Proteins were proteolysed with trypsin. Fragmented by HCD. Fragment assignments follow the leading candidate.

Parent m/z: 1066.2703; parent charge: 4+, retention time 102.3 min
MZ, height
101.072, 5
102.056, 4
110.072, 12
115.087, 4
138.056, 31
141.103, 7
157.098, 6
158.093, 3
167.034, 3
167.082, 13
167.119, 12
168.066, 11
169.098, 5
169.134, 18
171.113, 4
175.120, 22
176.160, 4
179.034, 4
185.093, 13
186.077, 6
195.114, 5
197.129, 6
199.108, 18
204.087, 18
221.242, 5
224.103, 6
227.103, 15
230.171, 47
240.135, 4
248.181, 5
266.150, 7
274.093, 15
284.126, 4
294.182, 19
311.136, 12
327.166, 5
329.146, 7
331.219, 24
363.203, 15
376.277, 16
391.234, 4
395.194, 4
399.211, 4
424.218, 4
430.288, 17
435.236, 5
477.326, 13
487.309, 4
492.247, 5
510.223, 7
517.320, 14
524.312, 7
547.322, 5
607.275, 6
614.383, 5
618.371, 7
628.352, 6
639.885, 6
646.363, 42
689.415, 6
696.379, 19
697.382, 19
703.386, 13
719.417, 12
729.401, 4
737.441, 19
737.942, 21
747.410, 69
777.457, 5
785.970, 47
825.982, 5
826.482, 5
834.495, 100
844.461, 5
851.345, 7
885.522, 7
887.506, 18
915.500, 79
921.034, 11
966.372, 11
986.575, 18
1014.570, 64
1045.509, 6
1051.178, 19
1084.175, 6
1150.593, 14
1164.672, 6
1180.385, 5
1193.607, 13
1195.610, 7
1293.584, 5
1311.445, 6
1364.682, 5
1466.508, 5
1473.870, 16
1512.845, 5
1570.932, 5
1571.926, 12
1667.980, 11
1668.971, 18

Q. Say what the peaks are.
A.
- 376.277: y1
- 477.326: y2
- 614.383: y3
- 547.322: y7^2
- 1164.672: y8
- 1473.870: y11
- 737.441: y11^2
- 1570.932: y12
- 785.970: y12^2
- 524.312: y12^3
- 1667.980: y13
- 834.495: y13^2
- 1150.593: y19^2
- 331.219: b1
- 430.288: b2
- 517.320: b3
- 646.363: b4
- 747.410: b5
- 844.461: b6
- 915.500: b7
- 1014.570: b8
- 777.457: y12-NH3^2
- 825.982: y13-NH3^2
- 628.352: b4-H2O
- 729.401: b5-H2O
- 618.371: a4
- 719.417: a5
- 887.506: a7
- 986.575: a8
- 141.103: int(PA-CO)
- 167.119: int(PP-CO)
- 169.098: int(PA)
- 169.134: int(VP-CO)
- 171.113: int(AV)
- 195.114: int(PP)
- 197.129: int(VP)
- 199.108: int(TP)
- 227.103: int(PE)
- 294.182: int(VPP)
- 391.234: int(PPPV)
- 102.056: Imm-E
- 110.072: Imm-H
- 230.171: whole tag
- 737.942: y11^2 13C
- 826.482: y13-NH3^2 13C
- 1668.971: y13 13C

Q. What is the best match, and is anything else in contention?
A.
  (tmt)-TVSETPAVPPVS(ph)EDEDDDDDATPPPVIAPRPEHTK(tmt) 90%
  (tmt)-TVSETPAVPPVSEDEDDDDDAT(ph)PPPVIAPRPEHTK(tmt) 5%
The fragments leave the site open.

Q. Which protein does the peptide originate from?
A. non-specific serine/threonine protein kinase (Pak1, G5E884), residues 163 to 197.